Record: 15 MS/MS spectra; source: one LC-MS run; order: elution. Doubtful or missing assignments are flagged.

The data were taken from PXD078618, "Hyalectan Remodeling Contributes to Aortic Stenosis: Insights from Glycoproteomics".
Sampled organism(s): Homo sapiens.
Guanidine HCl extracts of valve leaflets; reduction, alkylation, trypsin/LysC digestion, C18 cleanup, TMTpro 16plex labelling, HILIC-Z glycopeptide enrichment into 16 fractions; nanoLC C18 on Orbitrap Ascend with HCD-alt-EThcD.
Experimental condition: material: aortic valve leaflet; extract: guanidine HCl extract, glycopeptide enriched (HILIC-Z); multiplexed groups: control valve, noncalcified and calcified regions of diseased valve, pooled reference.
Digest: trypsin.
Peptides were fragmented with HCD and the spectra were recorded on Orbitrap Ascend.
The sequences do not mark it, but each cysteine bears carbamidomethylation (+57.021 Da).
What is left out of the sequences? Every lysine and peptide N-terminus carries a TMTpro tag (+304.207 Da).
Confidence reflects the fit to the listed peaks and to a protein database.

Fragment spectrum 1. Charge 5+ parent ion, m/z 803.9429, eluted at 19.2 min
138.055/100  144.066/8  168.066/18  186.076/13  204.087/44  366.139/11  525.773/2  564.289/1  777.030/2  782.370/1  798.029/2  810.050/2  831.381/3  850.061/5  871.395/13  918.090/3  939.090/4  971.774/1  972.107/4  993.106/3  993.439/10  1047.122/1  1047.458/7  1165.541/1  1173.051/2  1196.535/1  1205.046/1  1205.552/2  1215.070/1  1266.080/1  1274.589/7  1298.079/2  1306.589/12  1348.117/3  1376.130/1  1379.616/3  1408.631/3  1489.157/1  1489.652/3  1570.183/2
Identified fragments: nothing assigned
Possible peptides: no reliable match

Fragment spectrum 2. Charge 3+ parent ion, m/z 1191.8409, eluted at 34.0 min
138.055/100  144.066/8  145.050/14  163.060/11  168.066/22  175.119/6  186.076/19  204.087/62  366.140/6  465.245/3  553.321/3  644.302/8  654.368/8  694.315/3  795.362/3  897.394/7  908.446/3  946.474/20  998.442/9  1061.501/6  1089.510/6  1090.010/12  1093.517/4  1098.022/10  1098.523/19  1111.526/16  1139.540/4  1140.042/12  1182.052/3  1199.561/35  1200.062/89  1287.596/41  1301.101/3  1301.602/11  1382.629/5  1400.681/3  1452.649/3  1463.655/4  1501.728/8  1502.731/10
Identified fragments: y1 +R 175.119; y4 +HQL 553.321; y5 +T 654.368; y7 +YE 946.474; y8 +D 1061.501; y10 +PE 1287.596; y10²⁺ 644.302; y11 +I 1400.681; y12 +T 1501.728; b1 +C 465.245; b3 +ND 694.315; b4 +T 795.362; b5 +I 908.446; ox HexNAc fragment 138.055; ox HexNAc fragment 144.066; ox HexNAc-2H2O 168.066; ox HexNAc-H2O 186.076; ox HexNAc 204.087; ox HexHexNAc 366.140; Y0²⁺ 1098.022; Y1²⁺ 1199.561; Y2²⁺ 1301.101; Y0²⁺ 13C 1098.523; Y1²⁺ 13C 1200.062; y12 13C 1502.731
Possible peptides:
- CN[Glycan:HexNAc2Hex6]DTIPEDYETHQLR [highly likely]
Precursor error: -0.9 ppm

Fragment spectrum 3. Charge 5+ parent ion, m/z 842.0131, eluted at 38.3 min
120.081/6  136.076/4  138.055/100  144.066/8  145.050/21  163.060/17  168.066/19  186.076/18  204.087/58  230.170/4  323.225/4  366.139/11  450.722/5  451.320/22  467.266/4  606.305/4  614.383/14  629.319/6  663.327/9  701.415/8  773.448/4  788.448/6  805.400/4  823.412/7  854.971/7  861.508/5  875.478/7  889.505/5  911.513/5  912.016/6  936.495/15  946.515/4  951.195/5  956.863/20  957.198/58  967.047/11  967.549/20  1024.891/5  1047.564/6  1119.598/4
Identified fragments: nothing assigned
Possible peptides: unassigned

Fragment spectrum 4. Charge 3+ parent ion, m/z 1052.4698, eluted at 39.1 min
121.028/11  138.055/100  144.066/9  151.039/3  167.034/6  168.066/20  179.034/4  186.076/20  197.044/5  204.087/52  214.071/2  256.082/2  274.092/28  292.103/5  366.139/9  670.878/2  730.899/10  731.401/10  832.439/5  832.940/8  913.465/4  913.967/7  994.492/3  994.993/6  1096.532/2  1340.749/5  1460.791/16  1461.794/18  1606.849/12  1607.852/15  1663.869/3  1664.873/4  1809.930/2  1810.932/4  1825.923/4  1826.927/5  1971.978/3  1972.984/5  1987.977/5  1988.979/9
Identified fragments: nothing assigned
Possible peptides: none found

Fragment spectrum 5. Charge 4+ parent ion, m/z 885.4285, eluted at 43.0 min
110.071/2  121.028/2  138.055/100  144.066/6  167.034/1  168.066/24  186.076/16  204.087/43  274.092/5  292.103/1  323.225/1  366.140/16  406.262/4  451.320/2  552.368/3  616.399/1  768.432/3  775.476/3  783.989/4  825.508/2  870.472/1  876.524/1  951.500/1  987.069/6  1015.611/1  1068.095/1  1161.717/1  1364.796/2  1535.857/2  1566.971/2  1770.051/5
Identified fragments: y1 +K 451.320; y2 +T 552.368; y8 1161.717; b1 +T 406.262; b3 +PL 616.399; b7 1015.611; ox HexNAc fragment 138.055; ox HexNAc fragment 144.066; ox HexNAc-2H2O 168.066; ox HexNAc-H2O 186.076; ox HexNAc 204.087; ox HexHexNAc 366.140; Y0²⁺ 783.989; Y2²⁺ 987.069; Y3²⁺ 1068.095; Y0 1566.971; Y1 1770.051
Possible peptides:
- TPLTANITK with an N-glycan of about 1972 Da, composition not settled [highly likely]

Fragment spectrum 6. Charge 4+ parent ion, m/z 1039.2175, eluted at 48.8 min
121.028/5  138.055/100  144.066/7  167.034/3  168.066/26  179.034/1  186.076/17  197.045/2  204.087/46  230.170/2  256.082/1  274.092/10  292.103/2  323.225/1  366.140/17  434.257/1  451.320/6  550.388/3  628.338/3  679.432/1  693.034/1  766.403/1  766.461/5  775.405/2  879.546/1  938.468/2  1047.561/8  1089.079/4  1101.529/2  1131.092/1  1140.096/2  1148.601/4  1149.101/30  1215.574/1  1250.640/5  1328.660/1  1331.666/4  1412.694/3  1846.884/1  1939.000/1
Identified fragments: y1 +K 451.320; y2 +V 550.388; y3 +E 679.432; y4 +S 766.461; y5 +I 879.546; b1 +E 434.257; b3 +GH 628.338; b4 +F 775.405; b5 +Y 938.468; b6 +Y 1101.529; b7 +N 1215.574; b8 +I 1328.660; ox HexNAc fragment 138.055; ox HexNAc fragment 144.066; ox HexNAc-2H2O 168.066; ox HexNAc-H2O 186.076; ox HexNAc 204.087; ox NeuAc-H2O 274.092; ox NeuAc 292.103; ox HexHexNAc 366.140; Y1³⁺ 766.403; Y0²⁺ 1047.561; Y1²⁺ 1149.101; Y2²⁺ 1250.640; Y3²⁺ 1331.666; Y4²⁺ 1412.694
Possible peptides:
- EGHFYYNISEVK carrying about 2060 Da of N-glycan of unsettled composition [highly likely]

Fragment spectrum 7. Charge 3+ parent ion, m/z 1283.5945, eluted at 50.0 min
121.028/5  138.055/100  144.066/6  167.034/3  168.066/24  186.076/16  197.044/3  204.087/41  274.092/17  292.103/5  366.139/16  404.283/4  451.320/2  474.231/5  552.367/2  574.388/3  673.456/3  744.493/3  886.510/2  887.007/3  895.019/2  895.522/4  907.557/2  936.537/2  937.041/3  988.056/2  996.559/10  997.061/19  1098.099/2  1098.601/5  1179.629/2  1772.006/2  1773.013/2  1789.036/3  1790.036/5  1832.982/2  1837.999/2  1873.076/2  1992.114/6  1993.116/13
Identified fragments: y1 +K 451.320; y2 +T 552.367; b1 +V 404.283; b3 +GL 574.388; b4 +V 673.456; b5 +A 744.493; b6 +Y 907.557; ox HexNAc fragment 138.055; ox HexNAc fragment 144.066; ox HexNAc-2H2O 168.066; ox HexNAc-H2O 186.076; ox HexNAc 204.087; ox NeuAc-H2O 274.092; ox NeuAc 292.103; ox HexHexNAc 366.139; Y0²⁺ 895.019; Y1²⁺ 996.559; Y2²⁺ 1098.099; Y0 1789.036; Y1 1992.114; Y0²⁺ 13C 895.522; Y1²⁺ 13C 997.061; Y2²⁺ 13C 1098.601; Y0 13C 1790.036; Y1 13C 1993.116
Possible peptides:
- VGLVAYSNETK, glycosylated (about 2060 Da of glycan, composition uncertain) [highly likely]

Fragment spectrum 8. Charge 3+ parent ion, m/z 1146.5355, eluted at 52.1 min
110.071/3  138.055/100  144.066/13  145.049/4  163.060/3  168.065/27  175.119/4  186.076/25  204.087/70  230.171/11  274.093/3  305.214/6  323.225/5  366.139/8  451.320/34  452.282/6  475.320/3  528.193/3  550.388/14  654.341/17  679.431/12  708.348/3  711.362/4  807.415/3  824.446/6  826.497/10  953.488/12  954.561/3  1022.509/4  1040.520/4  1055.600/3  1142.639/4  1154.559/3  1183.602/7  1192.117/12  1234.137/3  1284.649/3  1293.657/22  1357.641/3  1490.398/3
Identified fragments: y1 +K 451.320; y2 +V 550.388; y3 +E 679.431; y4 +F 826.497; y5 +Q 954.561; y6 +T 1055.600; y7 +S 1142.639; b1 +F 452.282; b3 +SD 654.341; b4 +G 711.362; b5 +L 824.446; b6 +E 953.488; b7 +S 1040.520; b8 +N 1154.559; b7-H2O 1022.509; ox HexNAc fragment 138.055; ox HexNAc fragment 144.066; ox HexNAc-2H2O 168.065; ox HexNAc-H2O 186.076; ox HexNAc 204.087; ox HexHexNAc 366.139; ox Hex2HexNAc 528.193; Y0²⁺ 1192.117; Y1²⁺ 1293.657; tag ion 305.214
Possible peptides:
- FSDGLESN[Glycan:HexNAc2Hex4]SSTQFEVK [highly likely]
Precursor error: -1.6 ppm

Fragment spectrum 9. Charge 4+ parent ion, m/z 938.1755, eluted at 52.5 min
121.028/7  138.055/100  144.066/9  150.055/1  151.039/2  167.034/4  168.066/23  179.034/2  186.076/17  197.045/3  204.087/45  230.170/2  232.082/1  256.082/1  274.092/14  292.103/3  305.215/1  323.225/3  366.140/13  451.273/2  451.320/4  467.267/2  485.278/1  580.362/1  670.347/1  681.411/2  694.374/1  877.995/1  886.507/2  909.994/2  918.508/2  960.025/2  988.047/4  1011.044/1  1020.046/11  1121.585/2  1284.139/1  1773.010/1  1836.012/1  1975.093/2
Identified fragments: y1 +K 451.320; y2 +E 580.362; y3 +T 681.411; b3 +M[Oxidation]LE 694.374; ox HexNAc fragment 138.055; ox HexNAc fragment 144.066; ox HexNAc-2H2O 168.066; ox HexNAc-H2O 186.076; ox HexNAc 204.087; ox NeuAc-H2O 274.092; ox NeuAc 292.103; ox HexHexNAc 366.140; Y0²⁺ 918.508; Y1²⁺ 1020.046; Y2²⁺ 1121.585; Y0 1836.012; tag ion 305.215
Possible peptides:
- M[Oxidation]LEAYN[Glycan:HexNAc4Hex5NeuAc1]LTEK [highly likely]
Precursor error: -1.0 ppm

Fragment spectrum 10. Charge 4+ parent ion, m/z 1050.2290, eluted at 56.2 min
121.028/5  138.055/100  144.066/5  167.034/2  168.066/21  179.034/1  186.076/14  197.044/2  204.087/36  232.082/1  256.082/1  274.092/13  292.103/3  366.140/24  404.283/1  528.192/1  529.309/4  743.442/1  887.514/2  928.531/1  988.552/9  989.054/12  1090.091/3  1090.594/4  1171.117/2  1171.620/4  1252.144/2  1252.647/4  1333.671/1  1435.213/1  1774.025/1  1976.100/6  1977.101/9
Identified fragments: y5 529.309; y7 +TL 743.442; b1 +V 404.283; ox HexNAc fragment 138.055; ox HexNAc fragment 144.066; ox HexNAc-2H2O 168.066; ox HexNAc-H2O 186.076; ox HexNAc 204.087; ox NeuAc-H2O 274.092; ox NeuAc 292.103; ox HexHexNAc 366.140; ox Hex2HexNAc 528.192; Y1²⁺ 988.552; Y2²⁺ 1090.091; Y3²⁺ 1171.117; Y4²⁺ 1252.144; Y1 1976.100; Y1²⁺ 13C 989.054; Y2²⁺ 13C 1090.594; Y3²⁺ 13C 1171.620; Y4²⁺ 13C 1252.647; Y1 13C 1977.101
Possible peptides:
- VEAAQNLTLPGSLR, glycosylated (about 2425 Da of glycan, composition uncertain) [highly likely]

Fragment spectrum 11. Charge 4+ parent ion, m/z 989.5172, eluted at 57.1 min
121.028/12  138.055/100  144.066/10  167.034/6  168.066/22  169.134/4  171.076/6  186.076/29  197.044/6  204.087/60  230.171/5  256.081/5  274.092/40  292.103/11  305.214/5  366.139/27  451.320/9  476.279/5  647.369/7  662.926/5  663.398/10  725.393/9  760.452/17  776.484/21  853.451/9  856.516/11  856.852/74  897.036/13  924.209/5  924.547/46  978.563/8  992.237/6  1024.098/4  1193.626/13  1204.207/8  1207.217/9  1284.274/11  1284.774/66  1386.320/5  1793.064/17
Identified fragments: nothing assigned
Possible peptides: unassigned

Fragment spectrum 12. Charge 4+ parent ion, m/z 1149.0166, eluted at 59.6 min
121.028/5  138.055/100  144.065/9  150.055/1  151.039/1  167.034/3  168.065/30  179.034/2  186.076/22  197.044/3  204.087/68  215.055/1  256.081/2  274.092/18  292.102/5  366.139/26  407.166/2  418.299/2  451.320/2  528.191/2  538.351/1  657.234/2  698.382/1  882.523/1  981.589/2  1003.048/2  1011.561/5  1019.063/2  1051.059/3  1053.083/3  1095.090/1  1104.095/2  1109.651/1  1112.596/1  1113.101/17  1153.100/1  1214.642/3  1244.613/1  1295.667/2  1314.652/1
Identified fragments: y1 +K 451.320; y2 +S 538.351; y3 +C 698.382; b1 +I 418.299; b5 882.523; b6 +V 981.589; b7 +Q 1109.651; ox HexNAc fragment 138.055; ox HexNAc fragment 144.065; ox HexNAc-2H2O 168.065; ox HexNAc-H2O 186.076; ox HexNAc 204.087; ox NeuAc-H2O 274.092; ox NeuAc 292.102; ox HexHexNAc 366.139; ox Hex2HexNAc 528.191; ox HexHexNAcNeuAc 657.234; Y0²⁺ 1011.561; Y1²⁺ 1113.101; Y2²⁺ 1214.642; Y3²⁺ 1295.667
Possible peptides:
- ITYSIVQTN[Glycan:HexNAc5Hex6NeuAc2]CSK as its M+1 isotope [highly likely]

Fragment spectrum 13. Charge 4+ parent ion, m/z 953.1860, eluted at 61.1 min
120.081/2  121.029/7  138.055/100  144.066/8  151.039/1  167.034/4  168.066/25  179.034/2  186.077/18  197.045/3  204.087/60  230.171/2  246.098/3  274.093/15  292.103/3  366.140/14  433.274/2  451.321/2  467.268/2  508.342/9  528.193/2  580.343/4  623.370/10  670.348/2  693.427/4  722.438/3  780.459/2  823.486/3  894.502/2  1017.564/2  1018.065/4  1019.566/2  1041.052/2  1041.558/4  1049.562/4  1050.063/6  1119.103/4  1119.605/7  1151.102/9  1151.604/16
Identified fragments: y1 +K 451.321; y2 +G 508.342; y3 +D 623.370; y4 +V 722.438; y5 +T 823.486; b2 +GA 433.274; b3 +F 580.343; b4 +I 693.427; b5 +S 780.459; b6 +N 894.502; ox HexNAc fragment 138.055; ox HexNAc fragment 144.066; ox HexNAc-2H2O 168.066; ox HexNAc-H2O 186.077; ox HexNAc 204.087; ox NeuAc-H2O 274.093; ox NeuAc 292.103; ox HexHexNAc 366.140; ox Hex2HexNAc 528.193; Y0²⁺ 1049.562; Y1²⁺ 1151.102; imm(F) 120.081; Y0²⁺ 13C 1050.063; Y1²⁺ 13C 1151.604
Possible peptides:
- GAFISN[Glycan:HexNAc3Hex5NeuAc1]FSM[Oxidation]TVDGK as its M+1 isotope [highly likely]

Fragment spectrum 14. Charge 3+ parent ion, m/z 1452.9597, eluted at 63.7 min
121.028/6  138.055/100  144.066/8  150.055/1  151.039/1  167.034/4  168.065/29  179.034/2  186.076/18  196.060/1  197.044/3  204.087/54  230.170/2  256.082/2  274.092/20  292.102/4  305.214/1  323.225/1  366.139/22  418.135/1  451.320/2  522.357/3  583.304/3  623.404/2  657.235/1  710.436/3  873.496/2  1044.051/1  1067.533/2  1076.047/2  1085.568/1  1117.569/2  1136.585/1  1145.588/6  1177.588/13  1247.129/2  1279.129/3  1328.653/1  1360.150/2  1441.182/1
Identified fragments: y1 +K 451.320; y2 +A 522.357; y3 +T 623.404; y4 +S 710.436; y5 +Y 873.496; b2 +YD 583.304; ox HexNAc fragment 138.055; ox HexNAc fragment 144.066; ox HexNAc-2H2O 168.065; ox HexNAc-H2O 186.076; ox HexNAc 204.087; ox NeuAc-H2O 274.092; ox NeuAc 292.102; ox HexHexNAc 366.139; ox HexHexNAcNeuAc 657.235; Y0²⁺ 1076.047; Y1²⁺ 1177.588; Y2²⁺ 1279.129; Y3²⁺ 1360.150; Y4²⁺ 1441.182; tag ion 305.214
Possible peptides:
- YDFN[Glycan:HexNAc4Hex5NeuAc2]SSM[Oxidation]LYSTAK as its M+1 isotope [highly likely]

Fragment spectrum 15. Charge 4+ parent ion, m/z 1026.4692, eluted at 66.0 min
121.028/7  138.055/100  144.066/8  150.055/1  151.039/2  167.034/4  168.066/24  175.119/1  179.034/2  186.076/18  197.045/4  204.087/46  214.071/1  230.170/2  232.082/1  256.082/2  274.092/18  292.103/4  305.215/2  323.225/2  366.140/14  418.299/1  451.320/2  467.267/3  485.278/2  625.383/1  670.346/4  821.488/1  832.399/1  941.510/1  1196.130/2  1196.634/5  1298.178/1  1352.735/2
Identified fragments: nothing assigned
Possible peptides: unknown